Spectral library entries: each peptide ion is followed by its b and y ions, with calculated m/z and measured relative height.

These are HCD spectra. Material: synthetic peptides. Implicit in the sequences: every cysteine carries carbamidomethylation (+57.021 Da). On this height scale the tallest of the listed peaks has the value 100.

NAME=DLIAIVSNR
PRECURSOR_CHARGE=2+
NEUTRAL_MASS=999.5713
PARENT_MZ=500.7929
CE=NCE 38
MZ	relative abundance	assignment
772.47	24	y7
659.38	100	y6
588.35	48	y5
526.32	1	b5
475.26	43	y4
413.24	8	b4
376.19	18	y3
342.20	19	b3
294.68	1	y5²⁺
289.16	3	y2
229.12	50	b2
175.12	12	y1
$$$$

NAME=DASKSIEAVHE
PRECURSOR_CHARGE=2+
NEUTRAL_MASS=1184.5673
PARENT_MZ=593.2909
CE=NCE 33
MZ	relative abundance	assignment
999.51	4	y9
912.48	7	y8
901.46	14	b9
802.39	9	b8
784.38	42	y7
731.36	4	b7
697.35	13	y6
602.31	3	b6
584.27	21	y5
535.78	9	y10²⁺
519.76	10	b10²⁺
500.26	17	y9²⁺
489.23	8	b5
456.74	12	y8²⁺
455.22	11	y4
402.20	6	b4
401.70	1	b8²⁺
384.19	14	y3
366.18	3	b7²⁺
285.12	100	y2
274.10	4	b3
187.07	14	b2
148.06	5	y1
$$$$

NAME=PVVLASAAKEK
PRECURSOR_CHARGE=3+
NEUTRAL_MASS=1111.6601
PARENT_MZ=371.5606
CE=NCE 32
MZ	relative abundance	assignment
817.48	27	y8
704.39	55	y7
633.36	51	y6
546.32	46	y5
475.29	55	y4
409.28	21	b4
404.25	42	y3
317.18	18	y6²⁺
296.20	100	b3
276.16	26	y2
273.67	13	y5²⁺
197.13	75	b2
147.11	49	y1
$$$$

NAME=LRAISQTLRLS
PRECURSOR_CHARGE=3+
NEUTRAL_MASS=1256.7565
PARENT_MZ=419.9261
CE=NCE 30
MZ	relative abundance	assignment
804.46	3	y7
717.43	9	y6
669.40	22	b6
589.37	100	y5
576.86	1	b10²⁺
572.84	1	y10²⁺
541.35	36	b5
520.32	10	b9²⁺
488.32	75	y4
454.31	80	b4
375.24	35	y3
359.22	2	y6²⁺
341.23	35	b3
335.21	1	b6²⁺
295.19	4	y5²⁺
271.18	17	b5²⁺
270.19	18	b2
244.66	3	y4²⁺
227.66	2	b4²⁺
219.13	5	y2
171.12	1	b3²⁺
106.05	29	y1
$$$$

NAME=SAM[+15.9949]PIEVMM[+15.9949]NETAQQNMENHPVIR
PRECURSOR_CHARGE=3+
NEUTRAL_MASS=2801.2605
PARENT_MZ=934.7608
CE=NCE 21
MZ	relative abundance	assignment
1322.60	2	y22²⁺
1249.09	100	y21²⁺
1200.56	3	y20²⁺
1144.02	18	y19²⁺
1109.55	1	y9
1079.50	15	y18²⁺
1029.96	12	y17²⁺
964.44	3	y16²⁺
890.92	2	y15²⁺
864.47	1	y7
769.38	2	y13²⁺
744.36	3	b7
645.29	3	b6
516.25	4	b5
498.26	1	y8²⁺
484.32	3	y4
306.11	14	b3
175.12	1	y1
159.08	1	b2
$$$$

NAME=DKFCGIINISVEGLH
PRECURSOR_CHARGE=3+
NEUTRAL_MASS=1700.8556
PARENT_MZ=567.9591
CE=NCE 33
MZ	relative abundance	assignment
1061.54	1	b9
981.54	2	y9
948.46	20	b8
868.45	10	y8
834.42	15	b7
754.41	14	y7
721.33	40	b6
641.33	70	y6
624.33	2	b11²⁺
608.25	12	b5
574.79	1	b10²⁺
554.29	33	y5
551.23	5	b4
531.28	4	b9²⁺
491.27	1	y9²⁺
474.73	2	b8²⁺
455.22	32	y4
417.71	2	b7²⁺
391.20	4	b3
377.71	2	y7²⁺
361.17	1	b6²⁺
326.18	23	y3
321.17	1	y6²⁺
304.63	1	b5²⁺
277.65	3	y5²⁺
269.16	11	y2
244.13	5	b2
156.08	100	y1
$$$$

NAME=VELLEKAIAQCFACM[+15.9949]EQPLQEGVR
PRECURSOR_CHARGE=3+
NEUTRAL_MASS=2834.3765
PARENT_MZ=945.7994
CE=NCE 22
MZ	relative abundance	assignment
1909.89	1	b16
1633.81	3	b14
1580.72	2	y13
1473.78	9	b13
1433.65	6	y12
1402.74	6	b12
1362.61	10	y11
1331.14	2	b23²⁺
1304.14	2	y22²⁺
1255.67	5	b11
1253.09	3	b21²⁺
1247.60	2	y21²⁺
1202.58	7	y10
1191.06	2	y20²⁺
1188.57	3	b20²⁺
1126.53	2	y19²⁺
1124.54	4	b19²⁺
1095.64	15	b10
1068.00	1	b18²⁺
1062.49	1	y18²⁺
1055.55	12	y9
1026.97	2	y17²⁺
1019.48	20	b17²⁺
970.43	14	y16²⁺
967.58	18	b9
955.45	9	b16²⁺
934.91	9	y15²⁺
926.51	18	y8
896.55	36	b8
890.93	3	b15²⁺
870.88	13	y14²⁺
817.41	4	b14²⁺
798.45	100	y7
790.86	5	y13²⁺
783.46	9	b7
737.39	6	b13²⁺
717.33	7	y12²⁺
712.42	3	b6
701.87	4	b12²⁺
701.39	3	y6
681.81	17	y11²⁺
628.34	6	b11²⁺
601.80	6	y10²⁺
588.31	17	y5
584.33	5	b5
548.32	2	b10²⁺
528.28	1	y9²⁺
463.76	4	y8²⁺
460.25	23	y4
399.73	11	y7²⁺
342.20	5	b3
331.21	19	y3
274.19	2	y2
229.12	6	b2
175.12	12	y1
$$$$

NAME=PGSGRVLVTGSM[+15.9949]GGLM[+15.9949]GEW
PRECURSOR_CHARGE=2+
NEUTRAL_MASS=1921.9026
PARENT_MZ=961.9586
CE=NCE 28
MZ	relative abundance	assignment
1532.76	4	b16
1385.72	26	b15
1272.64	14	b14
1215.61	12	b13
1158.59	19	b12
1157.46	14	y11
1056.41	5	y10
1011.56	18	b11
924.53	17	b10
867.50	32	b9
859.91	32	b18²⁺
795.39	6	b17²⁺
766.88	23	b16²⁺
766.46	100	b8
765.32	8	y7
708.30	3	y6
693.36	28	b15²⁺
667.39	51	b7
636.82	24	b14²⁺
554.30	15	b6
538.20	16	y4
455.24	16	b5
299.14	3	b4
242.11	7	b3
205.10	18	y1
155.08	7	b2
$$$$

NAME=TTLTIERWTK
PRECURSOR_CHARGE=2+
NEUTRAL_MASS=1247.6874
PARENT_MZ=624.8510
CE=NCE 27
MZ	relative abundance	assignment
1147.65	2	y9
1102.59	23	b9
1046.60	57	y8
1001.54	13	b8
933.52	95	y7
832.47	49	y6
815.46	12	b7
719.38	49	y5
659.36	2	b6
590.34	25	y4
574.33	37	y9²⁺
551.80	6	b9²⁺
530.32	3	b5
523.80	100	y8²⁺
501.27	2	b8²⁺
467.26	22	y7²⁺
434.24	8	y3
417.23	18	b4
416.74	3	y6²⁺
316.19	9	b3
248.16	17	y2
203.10	51	b2
147.11	27	y1
$$$$

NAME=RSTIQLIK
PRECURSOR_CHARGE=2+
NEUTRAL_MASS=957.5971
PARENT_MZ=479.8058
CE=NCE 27
MZ	relative abundance	assignment
812.50	61	b7
802.50	3	y7
715.47	1	y6
699.41	100	b6
614.42	1	y5
586.33	55	b5
501.34	2	y4
458.27	11	b4
406.75	2	b7²⁺
373.28	7	y3
350.21	19	b6²⁺
345.19	2	b3
293.67	29	b5²⁺
260.20	24	y2
244.14	1	b2
229.64	1	b4²⁺
147.11	49	y1
$$$$

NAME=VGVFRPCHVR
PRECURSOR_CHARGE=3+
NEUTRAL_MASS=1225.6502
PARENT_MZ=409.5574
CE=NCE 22
MZ	relative abundance	assignment
953.48	1	b8
668.33	1	y5
564.30	100	y9²⁺
559.34	1	b5
535.79	22	y8²⁺
486.25	18	y7²⁺
477.24	1	b8²⁺
412.72	1	y6²⁺
411.25	1	y3
334.67	1	y5²⁺
280.17	1	b5²⁺
274.19	1	y2
256.17	1	b3
175.12	1	y1
157.10	4	b2
$$$$

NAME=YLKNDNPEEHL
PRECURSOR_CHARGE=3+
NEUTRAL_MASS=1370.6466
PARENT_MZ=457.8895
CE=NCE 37
MZ	relative abundance	assignment
967.41	7	y8
853.37	2	y7
748.36	5	b6
738.34	5	y6
634.32	38	b5
624.30	82	y5
548.26	5	y9²⁺
527.25	30	y4
519.29	16	b4
427.19	6	y7²⁺
405.25	3	b3
398.20	32	y3
317.66	2	b5²⁺
312.65	47	y5²⁺
277.15	13	b2
269.16	100	y2
132.10	12	y1
$$$$